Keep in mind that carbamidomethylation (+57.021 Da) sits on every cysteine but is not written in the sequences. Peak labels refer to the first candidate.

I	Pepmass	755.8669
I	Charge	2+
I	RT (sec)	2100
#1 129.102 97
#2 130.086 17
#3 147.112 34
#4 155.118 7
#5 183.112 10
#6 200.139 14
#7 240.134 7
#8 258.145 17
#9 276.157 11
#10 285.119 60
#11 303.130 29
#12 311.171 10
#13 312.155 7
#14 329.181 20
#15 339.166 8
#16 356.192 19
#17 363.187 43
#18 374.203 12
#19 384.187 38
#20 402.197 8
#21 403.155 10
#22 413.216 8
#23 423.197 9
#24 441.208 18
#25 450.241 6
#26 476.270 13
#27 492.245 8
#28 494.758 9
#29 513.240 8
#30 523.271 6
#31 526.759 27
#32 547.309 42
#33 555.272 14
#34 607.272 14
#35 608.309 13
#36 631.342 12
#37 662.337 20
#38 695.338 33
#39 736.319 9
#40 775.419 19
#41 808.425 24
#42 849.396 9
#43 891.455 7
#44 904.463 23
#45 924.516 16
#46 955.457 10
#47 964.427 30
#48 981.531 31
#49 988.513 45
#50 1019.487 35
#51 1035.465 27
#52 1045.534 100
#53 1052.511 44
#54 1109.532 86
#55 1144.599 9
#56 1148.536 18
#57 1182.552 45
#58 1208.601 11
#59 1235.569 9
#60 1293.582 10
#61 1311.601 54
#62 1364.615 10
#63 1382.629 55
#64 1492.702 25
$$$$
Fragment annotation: y(1) 147.112 | y(2) 276.157 | y(3) 363.187 | y(4) 476.270 | y(5) 547.309 | y(6) 662.337 | y(7) 775.419 | y(8) 904.463 | y(9) 1019.487 | y(10) 1182.552 | y(11) 1311.601 | y(12) 1382.629 | b(2) 200.139 | b(3) 329.181 | b(4) 492.245 | b(5) 607.272 | b(6) 736.319 | b(7) 849.396 | b(8) 964.427 | b(9) 1035.465 | b(10) 1148.536 | b(11) 1235.569 | b(12) 1364.615 | y(1)-H2O 129.102 | y(1)-NH3 130.086 | y(2)-H2O 258.145 | y(11)-H2O 1293.582 | b(2)-NH3 183.112 | b(3)-H2O 311.171 | b(3)-NH3 312.155
Possible sequences:
* KAEYDELDALSEK: near certain, 99%
Elemental formula: C65H103N15O26 | Calculated mass: 1509.7199 Da | Precursor error: -0.4 ppm | Intensity explained: 49% | Protein match: DNA topoisomerase 2 (SMACR_01010, A0A8S8ZW60)

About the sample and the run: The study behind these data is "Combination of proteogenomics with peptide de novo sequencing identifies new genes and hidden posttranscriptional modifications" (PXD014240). The sample was prepared from Sordaria macrospora. Recorded for this sample: strain: R19027 (wild type); genotype: wild type; genome: PRJNA391581; material: mycelium; time: 7 days; medium: BMM liquid medium; method: trypsin digestion, pH 8. Peptides were generated by digestion with trypsin.